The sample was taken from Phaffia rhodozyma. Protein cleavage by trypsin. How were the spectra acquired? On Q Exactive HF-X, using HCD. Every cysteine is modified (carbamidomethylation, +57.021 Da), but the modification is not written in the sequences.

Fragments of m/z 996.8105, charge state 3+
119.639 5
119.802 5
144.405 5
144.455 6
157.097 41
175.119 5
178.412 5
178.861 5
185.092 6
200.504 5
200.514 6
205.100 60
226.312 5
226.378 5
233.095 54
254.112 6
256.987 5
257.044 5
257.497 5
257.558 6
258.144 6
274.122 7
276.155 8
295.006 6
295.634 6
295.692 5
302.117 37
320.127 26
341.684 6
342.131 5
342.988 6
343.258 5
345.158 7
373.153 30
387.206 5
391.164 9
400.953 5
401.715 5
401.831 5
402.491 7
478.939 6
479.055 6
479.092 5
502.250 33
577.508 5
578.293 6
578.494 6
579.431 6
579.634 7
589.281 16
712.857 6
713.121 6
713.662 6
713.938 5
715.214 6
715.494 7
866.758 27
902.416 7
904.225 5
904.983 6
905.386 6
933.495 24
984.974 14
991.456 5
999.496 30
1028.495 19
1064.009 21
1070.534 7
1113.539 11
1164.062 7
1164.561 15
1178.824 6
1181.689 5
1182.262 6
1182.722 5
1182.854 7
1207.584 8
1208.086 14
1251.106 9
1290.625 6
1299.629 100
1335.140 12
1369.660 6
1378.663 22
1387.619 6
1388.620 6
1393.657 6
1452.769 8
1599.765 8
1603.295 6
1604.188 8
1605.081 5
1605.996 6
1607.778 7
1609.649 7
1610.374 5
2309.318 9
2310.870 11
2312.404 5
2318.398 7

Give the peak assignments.
PS-CO internal (157.097), PS internal (185.092), a2 (205.100), b2 (233.095), y2-H2O (258.144), y2 (276.155), b3-H2O (302.117), b3 (320.127), b4-H2O (373.153), b4 (391.164), y4 (502.250), y5 (589.281), y19++ (984.974), y9 (999.496), y20++ (1028.495), y21++ (1064.009), y10 (1070.534), y22++ (1113.539), y23++ (1164.062), y23++ 13C (1164.561), y24++ (1207.584), y24++ 13C (1208.086), y25++ (1251.106), y26-H2O++ (1290.625), y26++ (1299.629), y27++ (1335.140), y28-H2O++ (1369.660), y28++ (1378.663), b16-H2O (1387.619), b16-H2O 13C (1388.620)

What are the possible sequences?
TMSAPSSTVASGSGPSRDELAPAELSPEEK
Match confidence: confident
Alternative assignments: none in contention